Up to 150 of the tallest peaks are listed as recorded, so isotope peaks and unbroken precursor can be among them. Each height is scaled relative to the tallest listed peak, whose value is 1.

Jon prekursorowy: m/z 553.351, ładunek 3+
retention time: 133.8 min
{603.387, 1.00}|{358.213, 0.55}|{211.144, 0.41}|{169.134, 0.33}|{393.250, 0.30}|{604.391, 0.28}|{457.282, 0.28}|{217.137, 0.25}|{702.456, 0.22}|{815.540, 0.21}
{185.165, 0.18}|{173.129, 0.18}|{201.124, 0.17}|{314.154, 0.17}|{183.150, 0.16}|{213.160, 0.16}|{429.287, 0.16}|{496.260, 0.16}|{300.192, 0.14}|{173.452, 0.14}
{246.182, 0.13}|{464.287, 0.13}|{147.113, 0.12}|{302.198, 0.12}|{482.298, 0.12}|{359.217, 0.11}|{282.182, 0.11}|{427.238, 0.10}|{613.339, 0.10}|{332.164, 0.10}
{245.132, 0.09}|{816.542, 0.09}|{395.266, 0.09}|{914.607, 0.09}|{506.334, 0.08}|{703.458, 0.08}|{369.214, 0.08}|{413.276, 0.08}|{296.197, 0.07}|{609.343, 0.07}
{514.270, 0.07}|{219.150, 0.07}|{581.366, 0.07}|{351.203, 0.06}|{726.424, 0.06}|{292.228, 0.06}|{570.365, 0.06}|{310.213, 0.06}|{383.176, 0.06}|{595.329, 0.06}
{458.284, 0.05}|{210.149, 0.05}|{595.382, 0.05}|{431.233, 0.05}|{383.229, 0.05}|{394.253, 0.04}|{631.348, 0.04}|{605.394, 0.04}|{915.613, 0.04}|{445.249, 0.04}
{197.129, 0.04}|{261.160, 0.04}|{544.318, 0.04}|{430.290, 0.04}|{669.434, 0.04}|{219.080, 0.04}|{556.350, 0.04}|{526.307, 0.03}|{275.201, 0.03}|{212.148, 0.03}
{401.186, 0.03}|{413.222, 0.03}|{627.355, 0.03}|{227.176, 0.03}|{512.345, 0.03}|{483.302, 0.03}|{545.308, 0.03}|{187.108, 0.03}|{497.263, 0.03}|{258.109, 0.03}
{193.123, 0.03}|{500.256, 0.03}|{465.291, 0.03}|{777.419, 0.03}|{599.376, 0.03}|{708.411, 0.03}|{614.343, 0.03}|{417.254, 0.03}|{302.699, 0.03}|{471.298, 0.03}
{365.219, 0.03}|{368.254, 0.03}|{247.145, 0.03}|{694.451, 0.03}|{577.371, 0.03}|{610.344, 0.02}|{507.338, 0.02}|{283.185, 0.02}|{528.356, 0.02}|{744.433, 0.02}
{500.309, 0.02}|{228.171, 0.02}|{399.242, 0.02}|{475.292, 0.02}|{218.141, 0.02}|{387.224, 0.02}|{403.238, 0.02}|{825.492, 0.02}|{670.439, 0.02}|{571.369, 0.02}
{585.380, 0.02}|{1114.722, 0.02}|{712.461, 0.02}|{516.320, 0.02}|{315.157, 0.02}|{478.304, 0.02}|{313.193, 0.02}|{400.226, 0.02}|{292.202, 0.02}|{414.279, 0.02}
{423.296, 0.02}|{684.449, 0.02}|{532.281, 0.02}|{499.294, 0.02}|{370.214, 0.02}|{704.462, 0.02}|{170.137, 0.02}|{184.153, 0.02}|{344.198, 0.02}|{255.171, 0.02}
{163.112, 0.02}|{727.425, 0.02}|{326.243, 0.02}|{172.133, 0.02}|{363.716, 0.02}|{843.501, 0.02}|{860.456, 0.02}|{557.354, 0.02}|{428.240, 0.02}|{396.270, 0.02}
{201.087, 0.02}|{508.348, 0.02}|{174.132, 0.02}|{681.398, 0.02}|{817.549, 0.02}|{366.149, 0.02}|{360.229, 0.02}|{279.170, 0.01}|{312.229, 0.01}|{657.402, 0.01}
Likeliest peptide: LMSIVSLVLVPLFVK
Estimated probability: 99%
Modifications: none | Bond coverage: 13 of 14 | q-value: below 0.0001 | From protein: Putative K(+)-stimulated pyrophosphate-energized sodium pump (hppA, Q8RHJ2) | Organism: Fusobacterium nucleatum | Precursor neutral mass: 1657.031 Da | Stretches of unproven order: L1-M2
Labelled peaks: 147.113 (y1), 197.129 (y3(2+)), 217.137 (a2), 218.141 (a2 isotope), 228.171 (y2-18), 245.132 (b2), 246.182 (y2), 282.182 (internal-SIV-18), 283.185 (internal-SIV-18 isotope), 300.192 (internal-SIV), 302.198 (y5(2+)), 302.699 (y5(2+) isotope), 310.213 (internal-LVP), 312.229 (internal-VLV), 314.154 (b3-18), 315.157 (b3-18 isotope), 326.243 (internal-LVL), 332.164 (b3), 358.213 (internal-PLF), 359.217 (internal-PLF isotope), 360.229 (internal-LFV), 387.224 (internal-SIVS), 393.250 (y3), 394.253 (y3 isotope), 413.276 (internal-IVSL), 414.279 (internal-IVSL isotope), 417.254 (a4), 423.296 (internal-LVPL), 427.238 (b4-18), 428.240 (b4-18 isotope), 431.233 (internal-MSIV), 445.249 (b4), 457.282 (internal-VPLF), 458.284 (internal-VPLF isotope), 506.334 (y4), 507.338 (y4 isotope), 516.320 (a5), 526.307 (b5-18), 544.318 (b5), 603.387 (y5), 604.391 (y5 isotope), 605.394 (y5 2nd isotope), 613.339 (b6-18), 614.343 (b6-18 isotope), 631.348 (b6), 702.456 (y6), 703.458 (y6 isotope), 704.462 (y6 2nd isotope), 726.424 (b7-18), 727.425 (b7-18 isotope), 744.433 (b7), 815.540 (y7), 816.542 (y7 isotope), 817.549 (y7 2nd isotope), 825.492 (b8-18), 843.501 (b8), 914.607 (y8), 915.613 (y8 isotope), 1114.722 (y10)

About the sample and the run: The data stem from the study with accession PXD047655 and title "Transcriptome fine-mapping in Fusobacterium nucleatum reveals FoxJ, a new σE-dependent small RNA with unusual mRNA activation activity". This one is from Fusobacterium nucleatum subsp. nucleatum ATCC 23726. Recorded for this sample: strain: ATCC 23726; material: cells; genome: NZ_CP028109.1. Cleaved with trypsin. Instrument and fragmentation method: Orbitrap Fusion, HCD.